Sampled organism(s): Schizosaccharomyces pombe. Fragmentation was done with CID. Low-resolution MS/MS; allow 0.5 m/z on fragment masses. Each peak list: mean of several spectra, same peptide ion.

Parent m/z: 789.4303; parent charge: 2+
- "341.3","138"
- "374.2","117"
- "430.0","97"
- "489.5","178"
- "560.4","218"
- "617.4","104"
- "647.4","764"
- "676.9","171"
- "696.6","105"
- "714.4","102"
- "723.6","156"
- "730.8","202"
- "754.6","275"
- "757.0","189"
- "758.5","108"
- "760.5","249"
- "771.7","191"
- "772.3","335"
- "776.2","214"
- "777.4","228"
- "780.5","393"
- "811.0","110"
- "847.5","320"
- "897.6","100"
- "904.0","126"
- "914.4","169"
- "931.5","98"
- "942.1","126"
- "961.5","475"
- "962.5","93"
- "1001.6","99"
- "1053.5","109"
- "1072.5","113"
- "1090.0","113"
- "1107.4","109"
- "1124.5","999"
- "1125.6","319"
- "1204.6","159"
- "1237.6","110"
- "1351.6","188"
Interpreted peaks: 374.2 -> y3 | 489.5 -> y4 | 560.4 -> y5 | 647.4 -> y6 | 760.5 -> y7 | 847.5 -> y8 | 961.5 -> y9 | 1124.5 -> y10 | 1237.6 -> y11 | 1351.6 -> y12 | 341.3 -> b3 | 617.4 -> b5 | 931.5 -> b8 | 1204.6 -> b11 | 714.4 -> b6-NH3 | 914.4 -> b8-NH3 | 1001.6 -> b9-NH3 | 1072.5 -> b10-NH3 | 780.5 -> precursor-H2O^2 | 962.5 -> y9 13C | 1125.6 -> y10 13C
Putative IDs: {"LLNIYNSISADNLK": "confident, 99%"}
PTMs: none; Formula: C70H116N18O23; Calculated mass: 1576.8461 Da; Cleavages seen: 10 of 13; Taxon: Schizosaccharomyces pombe; Residues the ladder does not order: N12-K14